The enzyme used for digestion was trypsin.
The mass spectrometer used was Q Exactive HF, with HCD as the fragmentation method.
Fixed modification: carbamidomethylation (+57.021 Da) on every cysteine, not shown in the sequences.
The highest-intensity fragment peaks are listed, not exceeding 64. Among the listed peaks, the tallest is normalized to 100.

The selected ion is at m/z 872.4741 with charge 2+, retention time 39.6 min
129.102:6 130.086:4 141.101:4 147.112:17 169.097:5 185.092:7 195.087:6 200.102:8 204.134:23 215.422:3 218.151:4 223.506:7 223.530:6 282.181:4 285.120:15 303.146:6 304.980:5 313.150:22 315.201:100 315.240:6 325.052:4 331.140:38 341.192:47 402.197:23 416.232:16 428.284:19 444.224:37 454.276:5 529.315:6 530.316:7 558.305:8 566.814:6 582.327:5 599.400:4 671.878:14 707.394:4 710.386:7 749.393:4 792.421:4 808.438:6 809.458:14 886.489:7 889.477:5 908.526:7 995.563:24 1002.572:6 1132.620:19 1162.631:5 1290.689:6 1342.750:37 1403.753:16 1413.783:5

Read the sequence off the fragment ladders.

The neutral mass calculated from the precursor m/z 872.4741 and charge 2+ is 1742.934 Da.

The y-ion series, read from the C-terminus, with a start of 19.018 (water plus a proton):
y1 147.112: +128.094 = K
y2 204.134: +57.022 = G
y3 341.192: +137.058 = H
y4 454.276: +113.084 = L/I
y5 582.327: +128.051 = Q
y6 710.386: +128.059 = Q
y7 809.458: +99.072 = V
y8 908.526: +99.068 = V
y9 995.563: +87.037 = S
y10 1132.620: +137.057 = H
y12 1342.750: +210.130 = perhaps L/I + P (order unknown)
y13 1413.783: +71.033 = A
Gap between the last y ion and the whole peptide (MH+): 330.16 = a stretch that the mass alone does not identify

The b ladder begins at 1.007 (a proton) and is read from the N-terminus:
b? 402.197: +401.190 = a stretch that the mass alone does not identify
b? 749.393: +347.196 = a stretch that the mass alone does not identify
b? 1162.631: +413.238 = a stretch that the mass alone does not identify
b? 1290.689: +128.058 = Q
b? 1403.753: +113.064 = L/I
Going from the last b ion to the whole peptide (MH+ minus water): 322.18 = a stretch that the mass alone does not identify

These singly charged ions give only part of the sequence: [330.16]A[210.130]HSVVQQLHGK. L = Leu or Ile.

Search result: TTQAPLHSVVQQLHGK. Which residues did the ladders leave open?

Gap 330.16 -> TTQ (330.154)
Gap 210.130 -> PL (210.137)
Total: 1742.943 Da calculated, 1742.934 Da from the precursor.

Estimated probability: 99%
Ions assigned: 341.19 is y3 | 1342.75 is y12 | 995.56 is y9 | 402.20 is b4 | 204.13 is y2 | 313.15 is b3-H2O | 1132.62 is y10 | 147.11 is y1 | 1403.75 is b13 | 671.88 is y12^2 | 809.46 is y7 | 200.10 is int QA | 558.31 is y10-NH3^2 | 908.53 is y8 | 185.09 is b2-H2O | 710.39 is y6 | 566.81 is y10^2 | 195.09 is int HG | 129.10 is y1-H2O | 1290.69 is b12 | 454.28 is y4 | 169.10 is int AP | 1162.63 is b11 | 1413.78 is y13 | 582.33 is y5 | 707.39 is y13^2 | 792.42 is y7-NH3 | 141.10 is int AP-CO | 749.39 is b7 | 282.18 is int APL | 130.09 is y1-NH3